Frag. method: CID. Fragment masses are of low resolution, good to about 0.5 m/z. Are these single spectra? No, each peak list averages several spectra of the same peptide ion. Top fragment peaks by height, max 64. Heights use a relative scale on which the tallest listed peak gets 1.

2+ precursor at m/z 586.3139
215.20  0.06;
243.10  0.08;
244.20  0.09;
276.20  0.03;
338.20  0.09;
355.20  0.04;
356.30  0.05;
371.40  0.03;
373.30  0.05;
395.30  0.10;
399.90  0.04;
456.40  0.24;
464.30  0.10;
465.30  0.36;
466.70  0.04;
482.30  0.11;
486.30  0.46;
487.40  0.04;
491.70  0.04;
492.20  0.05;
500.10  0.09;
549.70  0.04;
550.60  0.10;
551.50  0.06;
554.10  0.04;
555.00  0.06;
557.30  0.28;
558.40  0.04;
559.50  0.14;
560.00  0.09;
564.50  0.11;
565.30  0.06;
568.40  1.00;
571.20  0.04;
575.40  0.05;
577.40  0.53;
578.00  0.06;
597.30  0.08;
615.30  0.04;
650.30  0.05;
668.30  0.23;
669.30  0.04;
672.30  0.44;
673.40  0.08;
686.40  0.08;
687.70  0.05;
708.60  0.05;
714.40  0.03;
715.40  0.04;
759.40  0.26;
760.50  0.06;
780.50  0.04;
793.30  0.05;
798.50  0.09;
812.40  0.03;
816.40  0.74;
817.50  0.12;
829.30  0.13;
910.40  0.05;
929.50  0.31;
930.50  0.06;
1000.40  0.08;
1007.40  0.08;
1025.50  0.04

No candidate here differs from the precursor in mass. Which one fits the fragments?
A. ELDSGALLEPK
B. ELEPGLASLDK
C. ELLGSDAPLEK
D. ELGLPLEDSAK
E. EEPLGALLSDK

Final answer: C, ELLGSDAPLEK. How many b and y ions match? 8 for A, 5 for B, 14 for C, 6 for D and 6 for E.

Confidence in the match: almost certain, 99%
Identified fragments: 215.20 [a2] | 243.10 [b2] | 276.20 [y2] | 338.20 [b3-H2O] | 356.30 [b3] | 395.30 [b4-H2O] | 456.40 [y9-H2O(2+)] | 465.30 [y9(2+)] | 482.30 [b5-H2O] | 486.30 [y4] | 487.40 [y4 M+1] | 557.30 [y5] | 558.40 [y5 M+1] | 577.40 [p-H2O(2+)] | 597.30 [b6-H2O] | 615.30 [b6] | 668.30 [b7-H2O] | 669.30 [b7-H2O M+1] | 672.30 [y6] | 673.40 [y6 M+1] | 686.40 [b7] | 759.40 [y7] | 760.50 [y7 M+1] | 816.40 [y8] | 817.50 [y8 M+1] | 929.50 [y9] | 930.50 [y9 M+1] | 1007.40 [b10-H2O]